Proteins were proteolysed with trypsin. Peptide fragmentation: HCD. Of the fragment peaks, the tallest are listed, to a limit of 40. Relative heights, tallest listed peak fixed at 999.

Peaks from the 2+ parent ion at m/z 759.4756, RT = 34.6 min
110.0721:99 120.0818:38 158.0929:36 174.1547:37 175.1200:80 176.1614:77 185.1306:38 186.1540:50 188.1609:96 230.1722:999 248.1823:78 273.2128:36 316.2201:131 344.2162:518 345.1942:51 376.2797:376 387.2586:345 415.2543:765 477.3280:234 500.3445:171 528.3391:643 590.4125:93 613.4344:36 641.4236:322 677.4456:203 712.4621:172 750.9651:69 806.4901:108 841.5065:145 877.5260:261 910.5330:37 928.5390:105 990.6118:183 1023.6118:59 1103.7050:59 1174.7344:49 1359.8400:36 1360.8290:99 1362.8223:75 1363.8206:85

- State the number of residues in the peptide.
  It has 10 residues.

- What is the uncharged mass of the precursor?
  Take the m/z, subtract 1.00728, multiply what remains by 2, and you get 1516.937 Da.

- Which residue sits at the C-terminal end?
  Lysine, written K.

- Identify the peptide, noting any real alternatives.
  1. [+229.1629]-NAIIAESLTK[+229.1629]: 99%

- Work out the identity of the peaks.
  185.1306: int AI
230.1722: intact tag
316.2201: a1+
344.2162: b1+
376.2797: y1+
387.2586: a2+
415.2543: b2+
477.3280: y2+
500.3445: a3+
528.3391: b3+
590.4125: y3+
641.4236: b4+
677.4456: y4+
712.4621: b5+
750.9651: precursor-NH3++
806.4901: y5+
841.5065: b6+
877.5260: y6+
910.5330: b7-H2O+
928.5390: b7+
990.6118: y7+
1023.6118: b8-H2O+
1103.7050: y8+
1174.7344: y9+

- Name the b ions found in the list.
  b1, b2, b3, b4, b5, b6 and b7.